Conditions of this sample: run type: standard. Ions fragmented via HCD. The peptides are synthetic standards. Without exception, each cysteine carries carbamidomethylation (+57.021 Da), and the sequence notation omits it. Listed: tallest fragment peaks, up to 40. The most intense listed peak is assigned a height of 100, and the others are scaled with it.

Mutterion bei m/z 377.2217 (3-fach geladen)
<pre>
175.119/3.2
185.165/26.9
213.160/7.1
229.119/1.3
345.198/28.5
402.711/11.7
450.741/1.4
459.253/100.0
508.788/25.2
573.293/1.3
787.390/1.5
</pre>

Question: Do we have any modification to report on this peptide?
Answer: Modifications to report: none.

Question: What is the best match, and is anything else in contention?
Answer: LVIDVCVRR
Confidence: 99%

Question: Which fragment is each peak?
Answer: y1 = 175.119 | y5²⁺ = 345.198 | y6²⁺ = 402.711 | y7²⁺ = 459.253 | y8²⁺ = 508.788 | b2 = 213.160 | y4-NH3 = 573.293 | y6-NH3 = 787.390 | y7-NH3²⁺ = 450.741 | a2 = 185.165 | internal-ID = 229.119

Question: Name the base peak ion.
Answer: The peak at m/z 459.253 belongs to y7²⁺, i.e. the last 7 residues (IDVCVRR), charge 2+.

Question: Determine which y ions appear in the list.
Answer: y1, y5, y6, y7 and y8.

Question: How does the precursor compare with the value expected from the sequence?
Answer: Since the calculated m/z is 377.2219, the error works out to -0.4 ppm.

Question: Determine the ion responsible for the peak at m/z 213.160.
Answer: mz=213.160; ion=b2; description=the first 2 residues (LV), charge 1+